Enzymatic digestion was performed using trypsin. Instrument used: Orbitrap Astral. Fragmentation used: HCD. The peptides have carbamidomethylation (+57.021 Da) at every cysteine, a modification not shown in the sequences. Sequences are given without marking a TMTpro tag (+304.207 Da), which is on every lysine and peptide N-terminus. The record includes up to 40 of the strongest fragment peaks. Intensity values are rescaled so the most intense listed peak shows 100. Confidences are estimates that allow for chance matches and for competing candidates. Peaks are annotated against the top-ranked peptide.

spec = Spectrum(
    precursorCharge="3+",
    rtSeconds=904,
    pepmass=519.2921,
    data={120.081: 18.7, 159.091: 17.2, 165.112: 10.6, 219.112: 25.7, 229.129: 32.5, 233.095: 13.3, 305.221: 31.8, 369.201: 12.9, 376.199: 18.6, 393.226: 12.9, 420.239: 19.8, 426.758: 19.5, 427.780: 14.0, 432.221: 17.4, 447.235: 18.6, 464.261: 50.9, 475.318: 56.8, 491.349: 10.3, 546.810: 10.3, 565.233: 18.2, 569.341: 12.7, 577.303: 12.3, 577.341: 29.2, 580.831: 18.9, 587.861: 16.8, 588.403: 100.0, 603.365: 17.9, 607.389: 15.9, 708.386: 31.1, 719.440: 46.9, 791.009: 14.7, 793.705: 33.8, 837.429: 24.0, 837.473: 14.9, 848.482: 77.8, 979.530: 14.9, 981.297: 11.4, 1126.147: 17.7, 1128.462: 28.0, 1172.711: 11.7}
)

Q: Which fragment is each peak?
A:
ion	m/z
y3+	393.226
y4+	464.261
y5+	577.341
y6+	708.386
y7+	837.429
b2+	475.318
b3+	588.403
b4+	719.440
b5+	848.482
b6+	979.530
y2-NH3+	229.129
y3-NH3+	376.199
y4-NH3+	447.235
internal-AF	219.112
Imm-F	120.081

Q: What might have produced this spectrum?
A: LGLMEMIAFAR (prob. 99%)